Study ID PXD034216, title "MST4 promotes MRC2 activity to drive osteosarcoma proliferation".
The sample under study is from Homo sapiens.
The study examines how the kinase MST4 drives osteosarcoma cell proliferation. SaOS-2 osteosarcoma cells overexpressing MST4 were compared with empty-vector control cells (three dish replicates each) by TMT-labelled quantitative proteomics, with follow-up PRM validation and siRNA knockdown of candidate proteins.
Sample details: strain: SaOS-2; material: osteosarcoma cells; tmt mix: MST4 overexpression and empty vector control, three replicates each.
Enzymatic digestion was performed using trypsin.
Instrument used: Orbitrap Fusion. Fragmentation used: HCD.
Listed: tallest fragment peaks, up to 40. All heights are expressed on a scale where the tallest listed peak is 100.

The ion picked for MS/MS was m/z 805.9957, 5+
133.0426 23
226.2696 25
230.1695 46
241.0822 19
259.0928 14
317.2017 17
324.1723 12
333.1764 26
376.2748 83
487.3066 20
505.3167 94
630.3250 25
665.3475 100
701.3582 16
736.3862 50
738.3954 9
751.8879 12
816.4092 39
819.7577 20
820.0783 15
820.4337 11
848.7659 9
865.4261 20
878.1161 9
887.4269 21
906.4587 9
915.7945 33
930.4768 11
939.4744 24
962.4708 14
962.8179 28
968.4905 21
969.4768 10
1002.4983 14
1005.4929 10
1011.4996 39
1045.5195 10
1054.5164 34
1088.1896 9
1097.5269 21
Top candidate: [TMT6plex]-SPSEAADEEK[TMT6plex]EPQK[TMT6plex]NESSNASEEEAC[Carbamidomethyl]EK[TMT6plex]
Confidence: confident, 99%
Other candidates: none close
Precursor mass error: -1.1 ppm; Explained intensity: 82%; Neutral mass: 4024.942 Da
Explained peaks: 133.0426: immonium C(cam) | 230.1695: intact tag | 241.0822: int EE-H2O | 259.0928: int EE | 317.2017: b1 | 324.1723: y3-H2O++ | 333.1764: y3++ | 376.2748: y1 | 487.3066: y2-H2O | 505.3167: y2 | 630.3250: b4 | 665.3475: y3 | 701.3582: b5 | 736.3862: y4 | 751.8879: b10++ | 816.4092: b11++ | 819.7577: b16+++ | 848.7659: b17+++ | 865.4261: y5 | 887.4269: b7 | 915.7945: b19+++ | 939.4744: b20+++ | 968.4905: b21+++ | 1011.4996: b22+++ | 1054.5164: b23+++ | 1097.5269: b24+++